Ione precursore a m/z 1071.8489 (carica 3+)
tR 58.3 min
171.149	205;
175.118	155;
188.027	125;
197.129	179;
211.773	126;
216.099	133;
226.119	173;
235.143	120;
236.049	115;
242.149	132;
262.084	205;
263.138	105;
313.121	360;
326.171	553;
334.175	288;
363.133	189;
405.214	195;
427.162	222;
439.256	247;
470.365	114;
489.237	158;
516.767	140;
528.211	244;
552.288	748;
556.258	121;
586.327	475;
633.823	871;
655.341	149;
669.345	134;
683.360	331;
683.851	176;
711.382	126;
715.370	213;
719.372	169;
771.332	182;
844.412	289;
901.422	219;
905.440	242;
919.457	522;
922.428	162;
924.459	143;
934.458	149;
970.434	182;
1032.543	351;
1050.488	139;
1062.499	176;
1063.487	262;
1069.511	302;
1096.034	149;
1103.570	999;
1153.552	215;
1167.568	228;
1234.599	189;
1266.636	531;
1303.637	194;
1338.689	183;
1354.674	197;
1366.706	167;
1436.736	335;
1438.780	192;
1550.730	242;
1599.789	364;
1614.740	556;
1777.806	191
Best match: VVGEKDQYIAYVAYPLDLFEEGSVTNM(ox)F (confidence 90%)
Modifications: oxidation on M27
Chemical formula: C148H217N31O47S
Cleavages seen: 11 of 27
Measured neutral mass: 3212.525 Da
Cleavage: one end was not made by the enzyme
Annotation: 171.149 [a2], 216.099 [int. TN], 235.143 [int. YV-CO], 262.084 [int. NM(ox)], 263.138 [int. YV], 313.121 [y2], 326.171 [int. PLD], 334.175 [int. AYV], 363.133 [int. TNM(ox)], 405.214 [int. QYI], 427.162 [y3], 439.256 [int. PLDL], 489.237 [int. YPLD], 516.767 [b9²⁺], 528.211 [y4], 552.288 [b10²⁺], 586.327 [int. PLDLF], 633.823 [b11²⁺], 683.360 [b12²⁺], 771.332 [y7], 919.457 [b8], 1032.543 [b9], 1103.570 [b10], 1266.636 [b11], 1436.736 [b13], 1550.730 [y14-CH4SO], 1599.789 [b14], 1614.740 [y14], 1777.806 [y15]

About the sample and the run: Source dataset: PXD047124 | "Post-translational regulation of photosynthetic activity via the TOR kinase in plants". This one is from Nicotiana benthamiana. Sample conditions: material: leaf; treatment: AZD-8055 (TOR inhibitor); dose: 10 µM. The protease here was trypsin. The peptide ions were fragmented by HCD; the mass spectrometer was Q Exactive.